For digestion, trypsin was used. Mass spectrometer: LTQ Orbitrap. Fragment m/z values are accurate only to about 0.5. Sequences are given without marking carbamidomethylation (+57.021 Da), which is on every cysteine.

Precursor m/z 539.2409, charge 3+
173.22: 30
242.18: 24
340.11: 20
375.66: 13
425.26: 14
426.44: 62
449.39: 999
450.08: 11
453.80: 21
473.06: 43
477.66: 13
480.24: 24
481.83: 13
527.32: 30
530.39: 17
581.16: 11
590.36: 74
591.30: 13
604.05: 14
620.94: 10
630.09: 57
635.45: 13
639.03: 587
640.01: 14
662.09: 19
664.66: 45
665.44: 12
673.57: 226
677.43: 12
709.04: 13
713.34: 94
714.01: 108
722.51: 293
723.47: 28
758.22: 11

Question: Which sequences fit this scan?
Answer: TAS[Phospho]PTGDRDGGLNFK (98%)

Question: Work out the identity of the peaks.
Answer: 173.22 = b2 | 242.18 = b3-H3PO4 | 340.11 = b3 | 426.44 = y12(3+) | 449.39 = y13-H3PO4(3+) | 453.80 = y8(2+) | 473.06 = y14-H3PO4(3+) | 590.36 = y11(2+) | 639.03 = y12(2+) | 673.57 = y13-H3PO4(2+) | 713.34 = y13-H2O(2+) | 722.51 = y13(2+)

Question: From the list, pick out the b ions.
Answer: b2 and b3.

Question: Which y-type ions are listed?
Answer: y8, y11, y12 and y13.